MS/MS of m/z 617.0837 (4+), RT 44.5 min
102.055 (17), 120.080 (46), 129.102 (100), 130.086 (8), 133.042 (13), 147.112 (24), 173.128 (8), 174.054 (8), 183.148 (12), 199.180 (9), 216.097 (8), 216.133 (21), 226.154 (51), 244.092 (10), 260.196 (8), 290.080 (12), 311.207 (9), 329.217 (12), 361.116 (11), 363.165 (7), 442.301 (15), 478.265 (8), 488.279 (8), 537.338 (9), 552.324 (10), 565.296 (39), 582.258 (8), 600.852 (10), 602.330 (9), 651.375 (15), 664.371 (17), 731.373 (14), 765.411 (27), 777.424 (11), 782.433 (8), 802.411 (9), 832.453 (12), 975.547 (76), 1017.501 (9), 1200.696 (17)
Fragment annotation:
y1 +K: 147.112
y2 +L: 260.196
y3 +W[Dioxidation]: 478.265
y4 +S: 565.296
y5 +V: 664.371
y6 +T: 765.411
y8 +PI: 975.547
y8²⁺: 488.279
y9²⁺ +K: 552.324
y10 +P: 1200.696
y10²⁺: 600.852
y11²⁺ +T: 651.375
y14²⁺ +TNF: 832.453
b2 +SK: 216.133
b3 +L: 329.217
b4 +I: 442.301
b5 +C[Carbamidomethyl]: 602.330
b6 +E: 731.373
b7 +A: 802.411
b9 +TN: 1017.501
y1-H2O: 129.102
y1-NH3: 130.086
b3-H2O: 311.207
TN internal: 216.097
PK internal: 226.154
C[Carbamidomethyl]E internal: 290.080
C[Carbamidomethyl]EA internal: 361.116
TNF internal: 363.165
PKPIT internal: 537.338
imm(E): 102.055
imm(F): 120.080
imm(C(cam)): 133.042
Leading candidate: SKLIC[Carbamidomethyl]EATNFTPKPITVSW[Dioxidation]LK
ID confidence: 0.90
Monoisotopic mass: 2464.3036 Da | Error: +0.9 ppm | Intensity explained: 90% | Source protein: Immunoglobulin heavy constant mu (Ighm, P01872) | Protein positions: 131-151 | Observed mass: 2464.306 Da

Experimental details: Organism(s): Mus musculus. Sample conditions: material: blood plasma. The peptides come from proteins digested with trypsin. Fragmentation = HCD.